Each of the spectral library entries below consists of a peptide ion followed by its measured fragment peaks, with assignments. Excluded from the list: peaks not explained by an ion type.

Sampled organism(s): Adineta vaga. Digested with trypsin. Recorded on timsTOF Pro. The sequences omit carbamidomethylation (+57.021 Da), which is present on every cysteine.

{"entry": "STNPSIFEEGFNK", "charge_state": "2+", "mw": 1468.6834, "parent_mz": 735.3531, "ions": [[465.243,16,"y4"],[470.191,9,"b5-NH3"],[487.211,14,"b5"],[582.286,11,"b6-H2O"],[584.289,54,"y10^2+"],[594.287,27,"y5"],[600.303,10,"b6"],[641.313,50,"y11^2+"],[705.320,16,"y6-H2O"],[723.335,24,"y6"],[726.347,31,"prec-H2O^2+"],[870.399,100,"y7"],[983.484,34,"y8"],[1070.523,10,"y9"],[1167.566,72,"y10"]]}
Est. probability: 99%

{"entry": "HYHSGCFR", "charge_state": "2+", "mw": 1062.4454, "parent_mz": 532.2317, "ions": [[273.134,24,"a2"],[301.130,27,"b2"],[382.169,8,"y6^2+"],[420.176,11,"b3-H2O"],[454.700,2,"y7-H2O^2+"],[463.702,11,"y7^2+"],[465.191,2,"y3-NH3"],[482.220,4,"y3"],[523.224,7,"prec-H2O^2+"],[539.239,12,"y4"],[609.245,4,"y5-NH3"],[626.271,51,"y5"],[742.277,2,"b6"],[745.324,3,"y6-H2O"],[746.305,8,"y6-NH3"],[763.331,100,"y6"],[908.382,3,"y7-H2O"],[909.373,4,"y7-NH3"],[926.394,40,"y7"]]}
Est. probability: 99%

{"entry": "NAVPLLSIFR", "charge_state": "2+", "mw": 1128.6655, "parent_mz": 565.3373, "ions": [[268.127,1,"b3-NH3"],[285.158,8,"b3"],[414.259,1,"y7-H2O^2+"],[423.266,7,"y7^2+"],[522.300,9,"y4"],[635.388,15,"y5"],[748.475,9,"y6"],[827.511,2,"y7-H2O"],[828.495,2,"y7-NH3"],[845.524,100,"y7"],[944.595,6,"y8"]]}
Est. probability: 99%

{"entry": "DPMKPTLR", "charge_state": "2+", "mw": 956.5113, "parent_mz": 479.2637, "ions": [[213.088,2,"b2"],[260.145,4,"int MK"],[288.200,3,"y2"],[294.180,2,"int PTL-H2O"],[307.701,1,"y5^2+"],[312.190,2,"int PTL"],[326.119,2,"b3-H2O"],[344.128,3,"b3"],[372.226,3,"y3-NH3"],[389.252,6,"y3"],[421.751,13,"y7^2+"],[468.294,4,"y4-H2O"],[469.281,12,"y4-NH3"],[486.305,100,"y4"],[596.384,3,"y5-H2O"],[597.379,4,"y5-NH3"],[614.399,47,"y5"],[668.381,3,"int PMKPTL"],[728.415,5,"y6-NH3"],[745.440,44,"y6"]]}
Est. probability: 99%